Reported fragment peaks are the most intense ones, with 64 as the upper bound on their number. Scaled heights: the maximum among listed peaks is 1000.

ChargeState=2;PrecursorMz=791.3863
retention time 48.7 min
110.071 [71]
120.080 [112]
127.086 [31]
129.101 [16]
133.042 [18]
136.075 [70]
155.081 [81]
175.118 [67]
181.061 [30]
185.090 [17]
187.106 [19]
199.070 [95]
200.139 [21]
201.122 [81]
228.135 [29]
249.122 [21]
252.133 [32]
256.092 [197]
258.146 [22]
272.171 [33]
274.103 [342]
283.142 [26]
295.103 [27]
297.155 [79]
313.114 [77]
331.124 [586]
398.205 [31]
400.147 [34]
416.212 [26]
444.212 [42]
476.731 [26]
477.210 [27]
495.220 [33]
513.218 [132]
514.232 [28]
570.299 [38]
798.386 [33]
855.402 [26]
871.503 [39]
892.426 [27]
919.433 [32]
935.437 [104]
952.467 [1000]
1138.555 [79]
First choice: (+27.99)-STGGISVPGPMGPSGPR - 90%
Explained intensity: 78%; Bond coverage: 9 of 16; From protein: Collagen alpha-1(I) chain (COL1A1, P02452); Residues: 171-187; Measured neutral mass: 1580.758 Da; Order not shown by the fragments: S1-G3, S6-V7, P10-M11, G12-G15
Fragment annotation: 127.086 -> internal-PG-CO, 155.081 -> internal-PG, 175.118 -> y1, 185.090 -> internal-PS, 187.106 -> internal-SV, 199.070 -> b2-H2O, 201.122 -> internal-IS, 228.135 -> internal-GGI, 252.133 -> internal-PGP, 256.092 -> b3-H2O, 258.146 -> internal-GIS, 272.171 -> y2, 274.103 -> b3, 313.114 -> b4-H2O, 331.124 -> b4, 416.212 -> a5, 444.212 -> b5, 476.731 -> y10²⁺, 570.299 -> y6, 798.386 -> y8, 855.402 -> y9, 935.437 -> y10-NH3, 952.467 -> y10, 1138.555 -> y12

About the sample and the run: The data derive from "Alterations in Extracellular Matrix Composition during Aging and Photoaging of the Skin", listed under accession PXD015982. The sample is from Homo sapiens. Recorded for this sample: material: skin, hip. Proteins were cut into peptides with trypsin. Spectra from LTQ Orbitrap Velos.